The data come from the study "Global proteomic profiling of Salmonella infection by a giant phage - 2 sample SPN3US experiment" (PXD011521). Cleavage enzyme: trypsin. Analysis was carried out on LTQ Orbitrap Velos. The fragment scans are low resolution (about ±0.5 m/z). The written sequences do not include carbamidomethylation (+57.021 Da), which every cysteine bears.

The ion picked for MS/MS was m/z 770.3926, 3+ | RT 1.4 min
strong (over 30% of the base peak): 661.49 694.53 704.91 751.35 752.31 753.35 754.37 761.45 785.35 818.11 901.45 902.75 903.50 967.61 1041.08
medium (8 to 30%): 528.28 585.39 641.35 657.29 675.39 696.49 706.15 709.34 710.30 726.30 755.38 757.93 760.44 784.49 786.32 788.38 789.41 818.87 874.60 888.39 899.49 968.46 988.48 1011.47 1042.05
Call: DLFEGLLISDVEGHPSPGVAEK
Match confidence: highly likely, 90%
PTMs: none | Elemental formula: C103H161N25O35 | Precursor error: -1.2 ppm | Share of listed intensity explained: 58% | Neutral mass: 2308.156 Da
Peaks accounted for: 657.29 b6-H2O+ or b12-H2O++ | 661.49 y13++ | 675.39 b6+ | 694.53 y20+++ or b13++ | 704.91 y14++ | 760.44 a7+ | 761.45 y15++ | 784.49 y8+ | 788.38 b7+ | 789.41 b7+ isotope | 818.11 y16++ | 874.60 y17++ | 901.45 b8+ | 902.75 y18++ | 967.61 y19++ | 988.48 b9+ | 1041.08 y20++